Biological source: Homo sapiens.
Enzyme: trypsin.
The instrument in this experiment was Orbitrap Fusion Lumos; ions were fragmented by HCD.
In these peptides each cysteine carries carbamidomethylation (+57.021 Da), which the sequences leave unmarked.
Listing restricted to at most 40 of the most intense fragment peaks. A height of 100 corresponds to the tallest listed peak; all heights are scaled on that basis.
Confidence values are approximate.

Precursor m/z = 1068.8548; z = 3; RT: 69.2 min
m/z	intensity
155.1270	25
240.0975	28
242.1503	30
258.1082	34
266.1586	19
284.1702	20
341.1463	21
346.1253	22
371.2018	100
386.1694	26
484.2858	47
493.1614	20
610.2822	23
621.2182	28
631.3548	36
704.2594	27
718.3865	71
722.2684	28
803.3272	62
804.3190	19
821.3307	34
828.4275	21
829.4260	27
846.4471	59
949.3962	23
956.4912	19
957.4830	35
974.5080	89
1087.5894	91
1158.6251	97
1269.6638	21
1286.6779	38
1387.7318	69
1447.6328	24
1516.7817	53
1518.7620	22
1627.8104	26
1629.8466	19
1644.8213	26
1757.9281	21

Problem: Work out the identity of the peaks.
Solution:
mz,ion
155.1270,y1
240.0975,int. QE-H2O
242.1503,int. QL
258.1082,int. QE
266.1586,y2-H2O
284.1702,y2
346.1253,b3
371.2018,y3
386.1694,int. QQE
484.2858,y4
493.1614,b4
621.2182,b5
631.3548,y5
704.2594,b6-H2O
718.3865,y6
722.2684,b6
803.3272,b7-H2O
821.3307,b7
828.4275,y7-H2O
829.4260,y7-NH3
846.4471,y7
949.3962,b8
956.4912,y8-H2O
957.4830,y8-NH3
974.5080,y8
1087.5894,y9
1158.6251,y10
1269.6638,y11-NH3
1286.6779,y11
1387.7318,y12
1447.6328,b12
1516.7817,y13
1627.8104,y14-NH3
1644.8213,y14
1757.9281,y15

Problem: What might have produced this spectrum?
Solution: SEEM(ox)QTVQQEQLLQETQALQQSFLSEK(+8)
Conf.: high, 99%

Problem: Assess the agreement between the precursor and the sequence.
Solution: Error +1.3 ppm vs. calculated m/z 1068.8534.

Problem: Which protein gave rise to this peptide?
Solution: Plectin (PLEC, Q15149), residues 2610 to 2636.

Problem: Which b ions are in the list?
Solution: b3, b4, b5, b6, b7, b8 and b12.

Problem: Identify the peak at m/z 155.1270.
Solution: That's y1 at m/z 155.1270, in other words the last residue (K), charge 1+.